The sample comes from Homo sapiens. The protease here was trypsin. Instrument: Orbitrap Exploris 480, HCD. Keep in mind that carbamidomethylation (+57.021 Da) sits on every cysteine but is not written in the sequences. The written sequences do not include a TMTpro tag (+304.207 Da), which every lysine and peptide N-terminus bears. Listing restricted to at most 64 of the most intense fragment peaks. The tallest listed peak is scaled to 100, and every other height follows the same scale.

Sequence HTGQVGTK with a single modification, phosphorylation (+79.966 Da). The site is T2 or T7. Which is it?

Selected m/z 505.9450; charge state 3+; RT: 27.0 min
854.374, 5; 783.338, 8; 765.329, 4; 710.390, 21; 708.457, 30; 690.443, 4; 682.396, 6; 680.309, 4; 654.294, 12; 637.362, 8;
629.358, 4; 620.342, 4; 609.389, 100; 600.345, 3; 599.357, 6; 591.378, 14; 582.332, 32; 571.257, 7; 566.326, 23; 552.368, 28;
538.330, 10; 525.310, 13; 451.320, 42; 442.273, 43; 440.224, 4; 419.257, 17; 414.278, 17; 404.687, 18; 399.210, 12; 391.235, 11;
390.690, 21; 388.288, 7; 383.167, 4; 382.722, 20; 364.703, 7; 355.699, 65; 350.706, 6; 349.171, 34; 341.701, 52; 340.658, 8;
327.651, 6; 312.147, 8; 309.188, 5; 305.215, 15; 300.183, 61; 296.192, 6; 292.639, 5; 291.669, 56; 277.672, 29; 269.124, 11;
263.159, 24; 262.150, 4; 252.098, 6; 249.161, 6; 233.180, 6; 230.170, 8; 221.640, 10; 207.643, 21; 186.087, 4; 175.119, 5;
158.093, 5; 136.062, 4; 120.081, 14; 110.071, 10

The ion evidence from y2 at 552.368, y3 at 609.389 and y4 at 708.457 matches a modified T2 and not a modification on T7. T2 is the site: HT(+79.97)GQVGTK.

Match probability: 99%
Annotated peaks:
ion	m/z
y3	609.389
b4-H3PO4++	355.699
b3-H3PO4++	291.669
b1	442.273
y1	451.320
b3-H3PO4	582.332
y4	708.457
y2	552.368
b2-H3PO4++	263.159
b4-H3PO4	710.390
b4++	404.687
a1	414.278
whole tag	305.215
y3-H2O	591.378
b2-H3PO4	525.310
immonium H	110.071
b1++	221.640
b2++	312.147
b3++	340.658
y3-H2O++	296.192
internal GQ-CO	158.093
y4-H2O	690.443
internal GQ	186.087
b3	680.309